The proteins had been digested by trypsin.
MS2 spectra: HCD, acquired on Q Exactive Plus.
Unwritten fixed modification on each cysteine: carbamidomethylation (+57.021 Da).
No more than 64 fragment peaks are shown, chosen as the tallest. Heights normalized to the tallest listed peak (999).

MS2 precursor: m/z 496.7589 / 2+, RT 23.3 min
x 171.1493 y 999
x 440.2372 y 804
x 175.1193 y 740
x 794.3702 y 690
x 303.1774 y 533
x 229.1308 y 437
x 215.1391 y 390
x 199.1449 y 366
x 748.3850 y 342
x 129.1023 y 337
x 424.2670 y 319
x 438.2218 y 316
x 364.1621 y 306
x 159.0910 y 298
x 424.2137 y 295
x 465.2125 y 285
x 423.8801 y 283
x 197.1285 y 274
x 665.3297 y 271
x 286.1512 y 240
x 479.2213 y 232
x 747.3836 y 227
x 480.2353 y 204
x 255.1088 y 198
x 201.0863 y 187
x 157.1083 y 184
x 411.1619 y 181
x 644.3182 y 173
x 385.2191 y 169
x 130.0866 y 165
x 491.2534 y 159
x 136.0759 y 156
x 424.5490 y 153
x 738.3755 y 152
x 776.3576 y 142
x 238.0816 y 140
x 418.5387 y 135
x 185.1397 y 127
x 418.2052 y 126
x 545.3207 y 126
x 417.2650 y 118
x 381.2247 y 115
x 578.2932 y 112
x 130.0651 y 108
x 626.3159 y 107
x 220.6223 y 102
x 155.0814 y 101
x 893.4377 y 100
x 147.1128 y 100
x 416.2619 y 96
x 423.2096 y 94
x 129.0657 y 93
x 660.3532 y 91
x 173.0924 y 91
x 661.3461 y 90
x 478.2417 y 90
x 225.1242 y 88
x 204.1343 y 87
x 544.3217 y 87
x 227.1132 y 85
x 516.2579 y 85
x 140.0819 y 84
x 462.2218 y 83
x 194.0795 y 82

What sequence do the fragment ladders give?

The precursor ion at m/z 496.7589 carries charge 2+, so its neutral mass is 991.503 Da.

y series, C-terminal end first, starting from the mass of water plus a proton (19.018):
y1 147.1128: +128.0950 = K
y2 204.1343: +57.0215 = G
y3 364.1621: +160.0278 = C(+57.02)
y4 465.2125: +101.0504 = T
y5 578.2932: +113.0807 = L/I
y6 665.3297: +87.0365 = S
y7 794.3702: +129.0405 = E
y8 893.4377: +99.0675 = V
Intact peptide (MH+) less the final y ion: 99.07 = V

The spectrum matches VVESLTCGK, whose calculated mass is 991.501 Da. These steps cannot tell L from I.

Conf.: confident
Matched peaks:
- y1 +K, 147.1128
- y2 +G, 204.1343
- y3 +C, 364.1621
- y4 +T, 465.2125
- y5 +L, 578.2932
- y6 +S, 665.3297
- y7 +E, 794.3702
- y8 +V, 893.4377
- b2 +VV, 199.1449
- y1-H2O, 129.1023
- y1-NH3, 130.0866
- y7-H2O, 776.3576
- y8-H2O++, 438.2218
- a2, 171.1493